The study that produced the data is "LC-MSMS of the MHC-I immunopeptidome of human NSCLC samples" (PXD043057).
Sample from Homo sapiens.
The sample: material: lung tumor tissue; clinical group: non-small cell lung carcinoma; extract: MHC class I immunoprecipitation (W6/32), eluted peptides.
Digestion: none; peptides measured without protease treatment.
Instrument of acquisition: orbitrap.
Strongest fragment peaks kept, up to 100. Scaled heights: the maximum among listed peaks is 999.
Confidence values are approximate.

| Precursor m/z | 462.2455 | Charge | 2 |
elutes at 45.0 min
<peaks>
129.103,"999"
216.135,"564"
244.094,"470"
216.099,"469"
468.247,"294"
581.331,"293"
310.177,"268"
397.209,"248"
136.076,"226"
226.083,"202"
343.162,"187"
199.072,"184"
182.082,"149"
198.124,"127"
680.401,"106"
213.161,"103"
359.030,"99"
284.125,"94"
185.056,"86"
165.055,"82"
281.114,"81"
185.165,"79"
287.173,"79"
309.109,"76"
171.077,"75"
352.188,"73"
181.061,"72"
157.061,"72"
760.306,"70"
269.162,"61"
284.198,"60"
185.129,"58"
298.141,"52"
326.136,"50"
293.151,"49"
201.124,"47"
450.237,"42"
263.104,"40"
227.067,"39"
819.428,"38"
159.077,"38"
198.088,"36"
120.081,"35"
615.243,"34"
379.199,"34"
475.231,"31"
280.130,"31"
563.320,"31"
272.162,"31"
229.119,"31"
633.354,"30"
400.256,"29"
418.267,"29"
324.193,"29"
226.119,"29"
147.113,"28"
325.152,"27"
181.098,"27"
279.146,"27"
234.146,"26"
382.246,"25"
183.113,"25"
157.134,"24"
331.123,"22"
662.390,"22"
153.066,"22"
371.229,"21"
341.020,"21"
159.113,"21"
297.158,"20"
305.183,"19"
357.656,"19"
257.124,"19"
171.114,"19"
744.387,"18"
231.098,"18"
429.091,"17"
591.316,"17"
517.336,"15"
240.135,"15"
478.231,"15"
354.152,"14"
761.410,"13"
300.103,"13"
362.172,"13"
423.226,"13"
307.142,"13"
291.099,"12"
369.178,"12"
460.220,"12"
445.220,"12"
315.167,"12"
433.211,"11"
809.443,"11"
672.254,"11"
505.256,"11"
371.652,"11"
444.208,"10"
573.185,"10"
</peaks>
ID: NEVLASKY
Conf.: very high
Other possibilities: none found
Mods: none | Formula: C41H66N10O14 | Precursor neutral mass: 922.476 Da | Order taken from the database: none
Labelled peaks: imm Y 136.076; internal LA-CO 157.134; internal AS 159.077; y1 182.082; internal LA 185.129; internal VL-CO 185.165; internal SK-H2O 198.124; internal EV-CO 201.124; internal VL 213.161; a2 216.099; internal SK 216.135; b2-H2O 226.083; b2-NH3 227.067; internal EV 229.119; b2 244.094; internal ASK-H2O 269.162; internal LAS 272.162; internal VLA 284.198; internal ASK 287.173; y2-NH3 293.151; y2 310.177; a3 315.167; b3-H2O 325.152; b3-NH3 326.136; b3 343.162; internal VLAS 371.229; y3-H2O 379.199; y3 397.209; internal LASK 400.256; y4-H2O 450.237; y4 468.247; y5-H2O 563.320; y5 581.331; y6-H2O 662.390; y6 680.401; y7 809.443